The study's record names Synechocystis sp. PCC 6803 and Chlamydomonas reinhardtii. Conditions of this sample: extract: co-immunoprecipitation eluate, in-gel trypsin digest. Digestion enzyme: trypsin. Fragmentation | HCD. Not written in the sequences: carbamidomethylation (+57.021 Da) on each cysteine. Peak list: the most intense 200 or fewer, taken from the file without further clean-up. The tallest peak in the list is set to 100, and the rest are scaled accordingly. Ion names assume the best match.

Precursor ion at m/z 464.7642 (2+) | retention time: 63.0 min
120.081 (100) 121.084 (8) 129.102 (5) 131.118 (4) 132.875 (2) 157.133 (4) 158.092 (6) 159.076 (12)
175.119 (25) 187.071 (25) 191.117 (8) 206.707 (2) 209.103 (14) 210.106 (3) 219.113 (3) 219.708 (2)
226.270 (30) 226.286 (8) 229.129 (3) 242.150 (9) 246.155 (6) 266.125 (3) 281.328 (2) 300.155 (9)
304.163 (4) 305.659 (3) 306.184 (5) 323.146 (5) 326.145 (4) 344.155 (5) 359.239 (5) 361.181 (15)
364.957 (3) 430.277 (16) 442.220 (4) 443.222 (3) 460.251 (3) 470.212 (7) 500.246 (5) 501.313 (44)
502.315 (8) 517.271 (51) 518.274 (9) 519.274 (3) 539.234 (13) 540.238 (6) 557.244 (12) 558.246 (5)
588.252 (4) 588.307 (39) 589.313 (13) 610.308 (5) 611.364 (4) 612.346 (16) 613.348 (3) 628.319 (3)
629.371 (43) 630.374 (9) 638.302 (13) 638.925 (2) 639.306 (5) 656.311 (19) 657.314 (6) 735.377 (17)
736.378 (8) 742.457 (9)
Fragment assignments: [(158.092, "y(1)-NH3"), (159.076, "a(2)"), (175.119, "y(1)"), (187.071, "b(2)"), (229.129, "y(2)-NH3"), (246.155, "y(2)"), (300.155, "b(3)"), (359.239, "y(3)"), (430.277, "y(4)"), (501.313, "y(5)"), (502.315, "y(5) iso1"), (612.346, "y(6)-NH3"), (613.348, "y(6)-NH3 iso1"), (629.371, "y(6)"), (630.374, "y(6) iso1"), (742.457, "y(7)")]
Assignment: DALQAALAR (confident)
Modifications: none
Precursor error: +0.1 ppm
Intensity explained: 32%
Protein: Kinesin motor domain-containing protein (CHLRE_13g588600v5, A0A2K3D0X3)
Protein positions: 403-411
Protein's organism: Chlamydomonas reinhardtii
Precursor neutral mass: 927.514 Da
Order not shown by the fragments: D1-A2